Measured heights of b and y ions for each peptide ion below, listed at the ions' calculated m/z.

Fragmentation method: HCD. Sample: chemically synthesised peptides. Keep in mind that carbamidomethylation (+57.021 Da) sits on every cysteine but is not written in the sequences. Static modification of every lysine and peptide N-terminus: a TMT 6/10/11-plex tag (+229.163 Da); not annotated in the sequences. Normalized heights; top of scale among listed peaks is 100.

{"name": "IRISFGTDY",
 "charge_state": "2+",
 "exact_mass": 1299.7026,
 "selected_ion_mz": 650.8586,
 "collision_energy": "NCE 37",
 "peak_mz": [182.081, 297.108, 343.254, 350.239, 423.774, 452.284, 499.355, 502.808, 560.322, 846.540, 903.561, 958.463, 1004.609, 1119.636],
 "RelativeIntensity": [17, 13, 5, 5, 2, 6, 4, 11, 100, 3, 7, 3, 4, 8],
 "ion": ["y1", "y2", "b1", "b4²⁺", "b5²⁺", "b6²⁺", "b2", "b7²⁺", "b8²⁺", "b5", "b6", "y8", "b7", "b8"]}

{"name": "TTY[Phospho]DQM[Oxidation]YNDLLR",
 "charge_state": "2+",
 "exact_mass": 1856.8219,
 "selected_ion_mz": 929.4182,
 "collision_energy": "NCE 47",
 "peak_mz": [175.119, 288.203, 331.218, 401.287, 432.266, 516.314, 630.357, 675.295, 790.322, 793.420, 918.381],
 "RelativeIntensity": [100, 15, 32, 70, 20, 7, 4, 9, 28, 8, 11],
 "ion": ["y1", "y2", "b1", "y3", "b2", "y4", "y5", "b3", "b4", "y6", "b5"]}

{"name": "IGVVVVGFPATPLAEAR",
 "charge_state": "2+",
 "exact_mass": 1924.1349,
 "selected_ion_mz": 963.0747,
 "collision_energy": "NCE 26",
 "peak_mz": [175.119, 246.156, 343.254, 375.199, 400.276, 446.236, 499.344, 598.413, 656.373, 697.481, 757.420, 796.549, 828.457, 853.571, 925.510, 1000.639, 1072.579, 1129.600, 1168.729, 1228.668, 1269.777, 1327.737, 1426.805, 1525.874, 1582.895, 1679.993, 1751.031],
 "RelativeIntensity": [14, 40, 54, 4, 15, 3, 69, 78, 17, 83, 4, 100, 2, 35, 90, 77, 22, 88, 4, 50, 15, 40, 32, 3, 23, 8, 2],
 "ion": ["y1", "y2", "b1", "y3", "b2", "y4", "b3", "b4", "y6", "b5", "y7", "b6", "y8", "b7", "y9", "b8", "y10", "y11", "b10", "y12", "b11", "y13", "y14", "y15", "y16", "b15", "b16"]}

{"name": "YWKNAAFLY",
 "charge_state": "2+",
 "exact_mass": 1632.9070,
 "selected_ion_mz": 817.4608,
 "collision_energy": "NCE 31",
 "peak_mz": [295.165, 393.234, 525.810, 561.329, 579.313, 596.848, 670.382, 726.924, 936.571, 1050.614, 1055.609, 1121.651, 1192.688, 1241.688, 1339.756],
 "RelativeIntensity": [3, 6, 7, 24, 3, 68, 100, 59, 2, 3, 3, 3, 6, 6, 3],
 "ion": ["y2", "b1", "b4²⁺", "b5²⁺", "b2", "b6²⁺", "b7²⁺", "b8²⁺", "b3", "b4", "y7", "b5", "b6", "y8", "b7"]}

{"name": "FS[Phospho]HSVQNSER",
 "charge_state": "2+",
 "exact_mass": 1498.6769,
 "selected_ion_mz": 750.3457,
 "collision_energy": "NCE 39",
 "peak_mz": [175.119, 304.162, 377.239, 391.194, 498.231, 505.237, 633.295, 732.363, 819.396, 956.454],
 "RelativeIntensity": [100, 12, 42, 14, 8, 14, 17, 18, 28, 32],
 "ion": ["y1", "y2", "b1", "y3", "b6²⁺", "y4", "y5", "y6", "y7", "y8"]}

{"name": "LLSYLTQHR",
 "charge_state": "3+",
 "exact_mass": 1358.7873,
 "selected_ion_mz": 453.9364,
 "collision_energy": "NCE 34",
 "peak_mz": [156.593, 175.119, 220.622, 271.146, 312.178, 327.688, 343.254, 409.219, 440.236, 456.338, 541.284, 543.370, 654.368, 706.434, 817.432, 819.518, 904.464, 920.565],
 "RelativeIntensity": [2, 23, 1, 13, 20, 8, 18, 2, 32, 29, 100, 87, 28, 49, 4, 7, 2, 1],
 "ion": ["y2²⁺", "y1", "y3²⁺", "y4²⁺", "y2", "y5²⁺", "b1", "y6²⁺", "y3", "b2", "y4", "b3", "y5", "b4", "y6", "b5", "y7", "b6"]}

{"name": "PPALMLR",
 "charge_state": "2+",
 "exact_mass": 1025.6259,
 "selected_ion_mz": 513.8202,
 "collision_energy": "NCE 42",
 "peak_mz": [175.119, 288.203, 327.223, 350.712, 419.243, 424.276, 495.313, 532.328, 603.365, 608.397, 700.417, 739.437],
 "RelativeIntensity": [100, 8, 6, 1, 6, 3, 50, 5, 4, 81, 41, 36],
 "ion": ["y1", "y2", "b1", "y6²⁺", "y3", "b2", "b3", "y4", "y5", "b4", "y6", "b5"]}

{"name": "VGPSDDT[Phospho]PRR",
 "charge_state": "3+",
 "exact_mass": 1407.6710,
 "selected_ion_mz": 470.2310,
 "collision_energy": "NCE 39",
 "peak_mz": [166.114, 175.119, 214.640, 329.239, 331.220, 386.260, 428.273, 570.345, 685.372, 800.399],
 "RelativeIntensity": [1, 47, 100, 28, 2, 69, 6, 10, 38, 18],
 "ion": ["y2²⁺", "y1", "y3²⁺", "b1", "y2", "b2", "y3", "b4", "b5", "b6"]}